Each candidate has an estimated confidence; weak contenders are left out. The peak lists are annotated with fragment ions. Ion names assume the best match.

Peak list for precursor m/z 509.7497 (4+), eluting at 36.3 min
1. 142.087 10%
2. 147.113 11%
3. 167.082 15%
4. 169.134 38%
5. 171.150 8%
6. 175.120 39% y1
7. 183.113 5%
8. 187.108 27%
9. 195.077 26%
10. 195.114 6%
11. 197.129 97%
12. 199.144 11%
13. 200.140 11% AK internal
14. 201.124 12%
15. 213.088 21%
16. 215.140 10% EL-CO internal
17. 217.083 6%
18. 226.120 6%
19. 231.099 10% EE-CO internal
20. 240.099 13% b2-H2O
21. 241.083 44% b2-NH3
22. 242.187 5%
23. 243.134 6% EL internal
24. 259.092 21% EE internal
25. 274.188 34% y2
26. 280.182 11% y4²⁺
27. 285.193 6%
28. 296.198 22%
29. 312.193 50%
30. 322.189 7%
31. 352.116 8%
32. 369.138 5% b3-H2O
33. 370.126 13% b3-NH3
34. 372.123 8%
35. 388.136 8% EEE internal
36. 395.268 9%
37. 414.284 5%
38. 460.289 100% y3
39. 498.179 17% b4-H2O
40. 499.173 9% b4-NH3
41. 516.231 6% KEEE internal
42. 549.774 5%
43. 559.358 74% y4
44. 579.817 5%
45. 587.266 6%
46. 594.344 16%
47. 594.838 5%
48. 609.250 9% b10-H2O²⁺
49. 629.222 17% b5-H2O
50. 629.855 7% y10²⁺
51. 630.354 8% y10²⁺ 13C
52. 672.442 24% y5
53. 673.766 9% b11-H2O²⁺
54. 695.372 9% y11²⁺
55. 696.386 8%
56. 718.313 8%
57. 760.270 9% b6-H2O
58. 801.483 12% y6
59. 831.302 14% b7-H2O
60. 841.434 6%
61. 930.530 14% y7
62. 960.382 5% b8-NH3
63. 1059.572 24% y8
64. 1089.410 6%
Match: QEEEMMAKEEELVK[Carboxymethyl]VR
How sure: more likely than not
Measured neutral mass: 2034.970 Da

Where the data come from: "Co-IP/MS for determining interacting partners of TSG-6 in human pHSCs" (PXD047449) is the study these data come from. Sample source (organism): Homo sapiens. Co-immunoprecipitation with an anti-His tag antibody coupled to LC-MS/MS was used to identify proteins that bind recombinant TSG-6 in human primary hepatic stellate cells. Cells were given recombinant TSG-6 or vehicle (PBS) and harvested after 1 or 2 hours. Sample details: material: primary hepatic stellate cells; treatment: vehicle (PBS); time: 2 h; extract: anti-His tag co-immunoprecipitation. Digest: trypsin. The measurements used Orbitrap Fusion as the mass spectrometer and HCD for fragmentation.